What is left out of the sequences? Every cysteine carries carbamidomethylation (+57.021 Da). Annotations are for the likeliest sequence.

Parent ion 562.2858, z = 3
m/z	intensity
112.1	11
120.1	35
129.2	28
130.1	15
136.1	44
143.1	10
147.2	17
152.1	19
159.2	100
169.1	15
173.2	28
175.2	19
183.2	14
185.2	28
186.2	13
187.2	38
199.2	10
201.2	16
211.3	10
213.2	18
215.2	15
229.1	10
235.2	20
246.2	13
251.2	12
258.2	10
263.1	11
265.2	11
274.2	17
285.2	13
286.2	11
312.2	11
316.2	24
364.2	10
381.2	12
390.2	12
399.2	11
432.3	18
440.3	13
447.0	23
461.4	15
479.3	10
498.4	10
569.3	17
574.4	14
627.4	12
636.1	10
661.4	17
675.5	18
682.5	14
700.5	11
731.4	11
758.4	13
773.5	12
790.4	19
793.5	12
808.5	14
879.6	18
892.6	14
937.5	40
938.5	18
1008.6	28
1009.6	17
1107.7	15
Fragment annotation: 147.2 y1 | 246.2 y2 | 432.3 y4 | 661.4 y6 | 808.5 y7 | 879.6 y8 | 440.3 y8++ | 1008.6 y9 | 1107.7 y10 | 636.1 y11++ | 700.5 y12++ | 793.5 y14++ | 215.2 b2 | 229.1 y2-NH3 | 187.2 a2 | 258.2 a3 | 120.1 imm. F | 136.1 imm. Y | 1009.6 y9 isotope
Candidate peptides:
1. VN[Deamidated]AEYVEAFTKGEVK 0.99
Calculated mass: 1683.8356 Da
Explained intensity: 31%
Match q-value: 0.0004
Precursor neutral mass: 1683.836 Da

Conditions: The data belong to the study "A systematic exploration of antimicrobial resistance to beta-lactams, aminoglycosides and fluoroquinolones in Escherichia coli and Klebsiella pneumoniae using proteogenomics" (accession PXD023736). The sample originates from Escherichia coli. Sample conditions: material: cell pellet; medium: Mueller-Hinton II broth; time: overnight culture. Proteins were subjected to digestion with trypsin. Instrument: Orbitrap Fusion Lumos (fragmentation by HCD). Fragments were measured at unit resolution, so match them within 0.5 m/z.